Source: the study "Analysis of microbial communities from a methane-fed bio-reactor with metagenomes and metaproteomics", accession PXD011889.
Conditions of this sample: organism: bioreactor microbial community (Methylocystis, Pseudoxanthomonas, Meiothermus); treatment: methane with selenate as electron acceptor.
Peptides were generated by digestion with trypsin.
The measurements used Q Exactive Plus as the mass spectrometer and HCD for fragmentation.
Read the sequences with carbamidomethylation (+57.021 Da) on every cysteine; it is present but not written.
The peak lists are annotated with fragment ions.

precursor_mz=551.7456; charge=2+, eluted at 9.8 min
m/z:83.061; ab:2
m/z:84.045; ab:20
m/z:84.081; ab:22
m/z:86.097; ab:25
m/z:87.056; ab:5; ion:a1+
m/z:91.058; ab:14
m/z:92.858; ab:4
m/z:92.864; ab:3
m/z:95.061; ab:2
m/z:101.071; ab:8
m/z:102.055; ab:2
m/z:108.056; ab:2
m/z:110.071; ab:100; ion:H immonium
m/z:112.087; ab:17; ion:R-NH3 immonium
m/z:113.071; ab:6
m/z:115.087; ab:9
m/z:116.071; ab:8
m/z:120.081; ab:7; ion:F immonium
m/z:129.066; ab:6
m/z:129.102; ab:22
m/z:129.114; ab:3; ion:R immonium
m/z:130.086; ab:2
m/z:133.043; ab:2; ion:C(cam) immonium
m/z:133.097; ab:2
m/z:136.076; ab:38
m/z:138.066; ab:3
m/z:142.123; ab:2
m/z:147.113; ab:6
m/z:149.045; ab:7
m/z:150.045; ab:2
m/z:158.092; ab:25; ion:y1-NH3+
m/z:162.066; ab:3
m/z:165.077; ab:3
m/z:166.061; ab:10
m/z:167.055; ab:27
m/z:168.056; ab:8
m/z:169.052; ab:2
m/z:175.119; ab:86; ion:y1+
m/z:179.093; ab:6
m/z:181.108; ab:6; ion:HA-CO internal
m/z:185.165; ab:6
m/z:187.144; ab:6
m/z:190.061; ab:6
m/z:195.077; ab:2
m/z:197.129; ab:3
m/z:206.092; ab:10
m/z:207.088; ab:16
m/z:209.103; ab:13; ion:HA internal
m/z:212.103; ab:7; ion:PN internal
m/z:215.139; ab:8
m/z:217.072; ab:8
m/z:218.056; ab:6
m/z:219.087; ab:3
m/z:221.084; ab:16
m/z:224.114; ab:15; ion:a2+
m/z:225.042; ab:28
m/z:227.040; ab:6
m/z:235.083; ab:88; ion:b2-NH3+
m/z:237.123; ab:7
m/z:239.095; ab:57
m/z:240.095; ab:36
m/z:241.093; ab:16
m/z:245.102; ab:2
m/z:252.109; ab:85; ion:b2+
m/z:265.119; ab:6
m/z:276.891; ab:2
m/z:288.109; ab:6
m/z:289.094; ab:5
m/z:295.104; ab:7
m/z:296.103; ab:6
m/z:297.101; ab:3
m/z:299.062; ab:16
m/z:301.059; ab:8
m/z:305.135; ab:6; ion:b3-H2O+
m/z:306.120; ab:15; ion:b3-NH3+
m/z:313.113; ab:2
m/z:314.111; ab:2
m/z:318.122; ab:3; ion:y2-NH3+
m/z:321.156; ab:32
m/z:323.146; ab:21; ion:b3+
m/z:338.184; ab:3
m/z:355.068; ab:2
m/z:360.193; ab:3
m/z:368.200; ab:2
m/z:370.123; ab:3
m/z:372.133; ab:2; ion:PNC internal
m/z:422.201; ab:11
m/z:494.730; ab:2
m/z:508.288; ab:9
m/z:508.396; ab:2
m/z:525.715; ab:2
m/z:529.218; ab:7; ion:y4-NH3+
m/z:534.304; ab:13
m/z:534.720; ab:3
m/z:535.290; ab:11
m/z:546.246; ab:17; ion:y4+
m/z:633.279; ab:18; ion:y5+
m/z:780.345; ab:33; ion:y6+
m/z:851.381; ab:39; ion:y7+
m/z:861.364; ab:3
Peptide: NHAFSPNCR
Certainty: 0.99
Elemental formula: C45H67N17O14S
Calculated monoisotopic mass: 1101.4774 Da
Intensity explained: 48%
Bond coverage: 5 of 8
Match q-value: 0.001
Precursor neutral mass: 1101.477 Da